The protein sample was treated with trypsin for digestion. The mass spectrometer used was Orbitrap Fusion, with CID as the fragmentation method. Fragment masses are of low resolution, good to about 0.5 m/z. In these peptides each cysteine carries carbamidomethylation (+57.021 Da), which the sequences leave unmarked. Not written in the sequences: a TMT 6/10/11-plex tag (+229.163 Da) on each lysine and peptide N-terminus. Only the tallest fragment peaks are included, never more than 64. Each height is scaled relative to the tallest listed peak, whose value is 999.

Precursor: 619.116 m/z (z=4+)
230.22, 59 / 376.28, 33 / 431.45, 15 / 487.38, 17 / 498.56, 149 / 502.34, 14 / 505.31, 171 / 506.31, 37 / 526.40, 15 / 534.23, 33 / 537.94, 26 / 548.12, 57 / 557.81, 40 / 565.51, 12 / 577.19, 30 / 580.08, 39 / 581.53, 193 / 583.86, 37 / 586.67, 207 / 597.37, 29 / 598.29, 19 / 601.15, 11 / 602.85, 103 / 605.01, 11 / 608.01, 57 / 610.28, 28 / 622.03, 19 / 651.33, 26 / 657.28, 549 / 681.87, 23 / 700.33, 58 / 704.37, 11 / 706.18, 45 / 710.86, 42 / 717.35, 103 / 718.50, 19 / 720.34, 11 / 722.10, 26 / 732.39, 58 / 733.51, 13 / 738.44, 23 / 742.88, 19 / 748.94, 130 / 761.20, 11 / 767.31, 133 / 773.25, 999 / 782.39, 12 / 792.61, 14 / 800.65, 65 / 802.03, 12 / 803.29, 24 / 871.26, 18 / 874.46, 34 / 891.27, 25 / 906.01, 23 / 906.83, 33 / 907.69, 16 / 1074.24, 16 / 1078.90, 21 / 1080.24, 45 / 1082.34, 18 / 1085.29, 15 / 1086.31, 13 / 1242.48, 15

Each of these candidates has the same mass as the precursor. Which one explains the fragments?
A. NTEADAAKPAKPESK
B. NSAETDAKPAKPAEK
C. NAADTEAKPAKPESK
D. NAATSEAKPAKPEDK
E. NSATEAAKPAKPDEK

NSATEAAKPAKPDEK, labeled E.

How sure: 99%
Matched peaks: {"376.28": "y(1)", "505.31": "y(2)", "506.31": "y(2) 13C", "537.94": "y(5)++", "581.53": "y(10)+++", "586.67": "b(11)+++", "657.28": "b(13)+++", "717.35": "y(4)", "718.50": "y(4) 13C", "732.39": "b(5)", "733.51": "b(5) 13C", "800.65": "y(8)++", "803.29": "b(6)", "874.46": "b(7)"}